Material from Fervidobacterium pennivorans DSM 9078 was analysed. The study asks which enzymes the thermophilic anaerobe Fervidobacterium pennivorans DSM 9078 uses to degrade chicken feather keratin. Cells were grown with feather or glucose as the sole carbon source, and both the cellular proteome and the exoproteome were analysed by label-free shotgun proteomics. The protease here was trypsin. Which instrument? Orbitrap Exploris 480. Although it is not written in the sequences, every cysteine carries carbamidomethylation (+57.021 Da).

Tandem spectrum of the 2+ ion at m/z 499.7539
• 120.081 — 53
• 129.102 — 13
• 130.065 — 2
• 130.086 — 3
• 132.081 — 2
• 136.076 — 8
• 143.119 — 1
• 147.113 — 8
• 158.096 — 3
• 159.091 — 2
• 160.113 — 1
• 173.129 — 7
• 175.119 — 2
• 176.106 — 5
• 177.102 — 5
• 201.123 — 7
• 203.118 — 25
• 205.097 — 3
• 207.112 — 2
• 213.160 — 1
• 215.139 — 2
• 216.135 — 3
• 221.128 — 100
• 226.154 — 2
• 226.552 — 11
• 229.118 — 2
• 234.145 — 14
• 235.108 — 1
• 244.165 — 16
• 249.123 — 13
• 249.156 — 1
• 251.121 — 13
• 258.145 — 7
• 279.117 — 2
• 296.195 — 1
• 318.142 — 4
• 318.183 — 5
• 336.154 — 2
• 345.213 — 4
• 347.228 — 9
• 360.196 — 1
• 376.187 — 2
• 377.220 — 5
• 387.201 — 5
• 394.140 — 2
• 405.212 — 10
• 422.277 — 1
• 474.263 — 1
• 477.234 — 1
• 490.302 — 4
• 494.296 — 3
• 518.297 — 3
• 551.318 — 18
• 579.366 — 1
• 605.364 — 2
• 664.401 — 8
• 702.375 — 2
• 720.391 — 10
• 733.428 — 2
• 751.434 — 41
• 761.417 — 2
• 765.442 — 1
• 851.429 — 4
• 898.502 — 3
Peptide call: FMDLFTPK [0.99]
PTMs: none
Elemental formula: C48H71N9O12S
Precursor mass error: -1.0 ppm
Bonds covered: 6 of 7
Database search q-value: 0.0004
Protein: Signal peptidase I (Ferpe_0928, H9UBZ6)
Peaks accounted for:
120.081 F immonium
129.102 y1-H2O
130.086 y1-NH3
147.113 y1
226.154 y2-H2O
244.165 y2
251.121 a2
279.117 b2
345.213 y3
376.187 int DLF
394.140 b3
477.234 int DLFT
605.364 y5
702.375 y6-H2O
720.391 y6
851.429 y7
Probable co-eluting peptide: TFSIGFLSK/2 at m/z 500.28, with y2 234.145, b2 249.123, b3 336.154, y3 347.228, y4 494.296, y5 551.318, y6 664.401, y7 751.434, y8 898.502